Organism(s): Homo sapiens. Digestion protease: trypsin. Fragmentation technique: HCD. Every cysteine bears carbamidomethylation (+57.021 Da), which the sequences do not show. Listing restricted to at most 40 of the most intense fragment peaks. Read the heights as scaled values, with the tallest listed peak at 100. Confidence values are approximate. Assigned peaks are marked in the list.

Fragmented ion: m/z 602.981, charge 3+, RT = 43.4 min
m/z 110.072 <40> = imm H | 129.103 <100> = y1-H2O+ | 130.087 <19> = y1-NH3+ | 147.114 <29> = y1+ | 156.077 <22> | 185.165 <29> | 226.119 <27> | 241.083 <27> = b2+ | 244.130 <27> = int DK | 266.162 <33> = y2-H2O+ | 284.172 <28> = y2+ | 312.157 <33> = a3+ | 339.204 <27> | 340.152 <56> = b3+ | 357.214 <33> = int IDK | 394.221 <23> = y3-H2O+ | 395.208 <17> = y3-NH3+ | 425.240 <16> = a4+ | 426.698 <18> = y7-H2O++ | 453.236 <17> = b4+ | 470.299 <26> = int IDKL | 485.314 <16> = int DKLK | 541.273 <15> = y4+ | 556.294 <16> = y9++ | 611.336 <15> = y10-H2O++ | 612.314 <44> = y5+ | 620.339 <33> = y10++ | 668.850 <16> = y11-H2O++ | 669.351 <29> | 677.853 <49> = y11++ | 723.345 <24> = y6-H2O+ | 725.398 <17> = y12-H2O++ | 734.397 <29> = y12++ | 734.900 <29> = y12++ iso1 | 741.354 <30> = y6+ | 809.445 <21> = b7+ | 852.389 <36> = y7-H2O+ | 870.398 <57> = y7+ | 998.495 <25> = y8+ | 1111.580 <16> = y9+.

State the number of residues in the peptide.
15 residues.

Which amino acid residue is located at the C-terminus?
K, that is, lysine.

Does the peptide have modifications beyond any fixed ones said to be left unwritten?
Yes, the peptide has cyclisation to pyroglutamate on the N-terminus.

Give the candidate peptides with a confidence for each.
[Gln->pyro-Glu]-QEVIDKLKEEAEQHK
Conf.: confident, 99%

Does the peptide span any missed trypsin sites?
2, namely after K6 and K8.

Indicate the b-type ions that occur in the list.
b2, b3, b4 and b7.